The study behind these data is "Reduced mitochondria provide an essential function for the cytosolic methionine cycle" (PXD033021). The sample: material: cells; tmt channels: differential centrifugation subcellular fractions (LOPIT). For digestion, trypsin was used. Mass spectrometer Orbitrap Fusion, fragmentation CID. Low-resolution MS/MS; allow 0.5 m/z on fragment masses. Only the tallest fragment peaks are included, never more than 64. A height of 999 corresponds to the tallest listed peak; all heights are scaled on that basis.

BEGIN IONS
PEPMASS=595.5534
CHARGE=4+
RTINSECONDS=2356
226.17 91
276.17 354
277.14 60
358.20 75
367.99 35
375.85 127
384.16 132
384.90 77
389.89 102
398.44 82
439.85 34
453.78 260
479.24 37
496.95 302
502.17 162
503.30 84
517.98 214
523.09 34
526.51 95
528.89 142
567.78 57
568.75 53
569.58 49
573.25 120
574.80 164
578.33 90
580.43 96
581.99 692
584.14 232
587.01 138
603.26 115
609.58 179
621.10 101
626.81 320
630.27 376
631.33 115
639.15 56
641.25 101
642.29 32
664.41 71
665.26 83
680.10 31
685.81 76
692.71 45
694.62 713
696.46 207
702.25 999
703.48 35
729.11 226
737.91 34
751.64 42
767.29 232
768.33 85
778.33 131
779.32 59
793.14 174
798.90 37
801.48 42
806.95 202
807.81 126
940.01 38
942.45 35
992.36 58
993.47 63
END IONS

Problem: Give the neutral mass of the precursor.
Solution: It comes to 2378.184 Da, via (m/z − 1.00728) × 4.

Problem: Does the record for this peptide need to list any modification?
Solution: Yes: a TMT 6/10/11-plex tag on the N-terminus.

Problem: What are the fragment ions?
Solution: 702.25 b16^3+, 694.62 b9^2+, 581.99 b7^2+, 630.27 y6, 276.17 y2, 626.81 b14^3+, 496.95 y9^2+, 453.78 b5^2+, 584.14 b12^3+, 767.29 y7, 517.98 b6^2+, 806.95 b11^2+, 609.58 y11^2+, 502.17 y4, 384.16 y7^2+, 778.33 b4, 573.25 y5, 603.26 b13^3+, 631.33 y6 isotope, 389.89 b4^2+, 641.25 b3, 580.43 y15^3+, 768.33 y7 isotope, 358.20 b1, 664.41 y12-H2O^2+, 779.32 b4 isotope, 992.36 y9, 801.48 y14^2+, 642.29 b3 isotope

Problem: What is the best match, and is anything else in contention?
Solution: (tmt)-QPWHQQQPQPQHGAPETR [99%]

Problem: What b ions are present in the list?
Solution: b1, b3, b4, b5, b6, b7, b9, b11, b12, b13, b14 and b16.

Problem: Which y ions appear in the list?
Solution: y2, y4, y5, y6, y7, y9, y11, y14 and y15.